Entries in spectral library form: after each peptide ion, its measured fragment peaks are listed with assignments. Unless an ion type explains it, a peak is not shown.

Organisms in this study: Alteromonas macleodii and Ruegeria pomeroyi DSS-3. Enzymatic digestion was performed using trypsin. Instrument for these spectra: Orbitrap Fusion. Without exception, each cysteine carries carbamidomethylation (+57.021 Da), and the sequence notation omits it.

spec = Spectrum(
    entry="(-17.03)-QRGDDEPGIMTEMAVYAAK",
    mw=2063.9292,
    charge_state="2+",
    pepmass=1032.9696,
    moz=[1847.777,1613.692,1514.634,1312.548,951.417,684.256,555.214,476.212,452.251,440.185,289.187,268.166,263.138,235.108,218.151,201.124,200.139,155.081],
    height=[19,36,30,57,34,61,100,10,45,14,40,10,9,16,36,57,13,8],
    ann=["b17","b15","b14","b12","b9","b6","b5","b9 2+","y4","b4","y3","internal-PGI","internal-VY","internal-YA","y2","y2-NH3","y2-H2O","internal-PG"]
)
Chance of being right: 99%

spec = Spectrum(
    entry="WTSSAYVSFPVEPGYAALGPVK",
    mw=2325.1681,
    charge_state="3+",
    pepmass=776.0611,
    moz=[1297.713,1201.669,1200.671,1101.590,1084.573,972.550,875.500,864.383,818.476,696.293,678.292,655.412,649.361,584.375,513.338,486.779,460.218,400.255,389.181,343.235,332.161,326.170,318.144,288.134,260.138,235.107,229.119,207.111,201.123,197.128,171.113,169.133,159.091,155.081],
    height=[18,7,7,18,8,100,24,12,14,8,8,26,8,19,16,33,9,38,9,13,7,51,11,7,3,4,8,4,10,42,8,48,22,21],
    ann=["y13","y12 isotope","y12","y11","y11-NH3","y10","y9","b8-H2O","y8","b6","b6-H2O","y7","y13 2+","y6","y5","y10 2+","internal-PGYAA","y4","internal-PGYA","y3","internal-SFP","internal-PVE","internal-PGY","b2","a2","internal-AY","internal-VE","internal-AY-CO","internal-VE-CO","internal-PV","internal-LG","internal-PV-CO","W immonium","internal-PG"]
)
Chance of being right: 99%

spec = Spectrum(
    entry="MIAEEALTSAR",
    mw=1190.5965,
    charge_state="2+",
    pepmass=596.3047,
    moz=[947.478,876.439,859.434,858.432,758.377,747.395,729.388,618.356,547.319,434.235,417.211,401.167,333.187,330.128,316.167,259.091,246.156,245.131,217.137,201.087,185.128,175.119,173.092,158.092,157.133],
    height=[41,14,3,2,2,22,2,19,11,13,3,3,6,7,9,2,2,24,100,15,4,16,8,5,3],
    ann=["y9","y8","y8-H2O isotope","y8-H2O","b7","y7","y7-H2O","y6","y5","y4","y4-NH3","internal-AEEA","y3","internal-AEE","b3","internal-EE","y2","b2","a2","internal-AE","internal-IA","y1","internal-AE-CO","y1-NH3","internal-IA-CO"]
)
Chance of being right: 99%

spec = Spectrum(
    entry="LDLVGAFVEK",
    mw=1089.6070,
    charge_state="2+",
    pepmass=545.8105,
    moz=[977.530,862.502,749.417,650.349,593.328,522.293,342.202,276.156,276.133,258.144,229.118,228.134,201.123],
    height=[22,27,51,100,9,18,36,17,29,23,81,10,46],
    ann=["y9","y8","y7","y6","y5","y4","b3","y2","internal-GAF","y2-H2O","b2","internal-VGA","a2"]
)
Chance of being right: 99%

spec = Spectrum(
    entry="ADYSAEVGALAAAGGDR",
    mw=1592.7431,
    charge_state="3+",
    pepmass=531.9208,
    moz=[977.454,957.508,864.371,858.441,846.360,801.424,793.333,775.323,736.315,730.383,637.243,617.299,546.262,529.238,508.202,490.192,475.225,458.198,451.181,437.165,419.154,404.188,350.134,347.167,330.141,313.186,301.114,300.155,288.118,273.119,270.108,256.165,251.102,242.150,238.116,233.091,228.134,223.107,201.086,187.071,185.128,175.119,159.076,158.092,157.133],
    height=[5,7,19,27,9,6,13,5,4,19,10,83,97,4,4,4,89,7,5,4,7,100,6,12,6,4,4,4,13,6,3,4,10,5,4,5,6,3,8,18,9,44,18,9,7],
    ann=["b10","y11","b9","y10","b9-H2O","y9","b8","b8-H2O","b7","y8","b6","y7","y6","y6-NH3","b5","b5-H2O","y5","y5-NH3","internal-YSAE","b4","b4-H2O","y4","b3","y3","y3-NH3","internal-GALA","internal-AGGD","internal-AEV","internal-SAE","y2-NH3","internal-SAE-H2O","internal-ALA","internal-YS","internal-GAL","y5 2+","internal-YS-H2O","internal-VGA","internal-YS-CO","internal-AE","b2","internal-AL","y1","a2","y1-NH3","internal-AL-CO"]
)
Chance of being right: 99%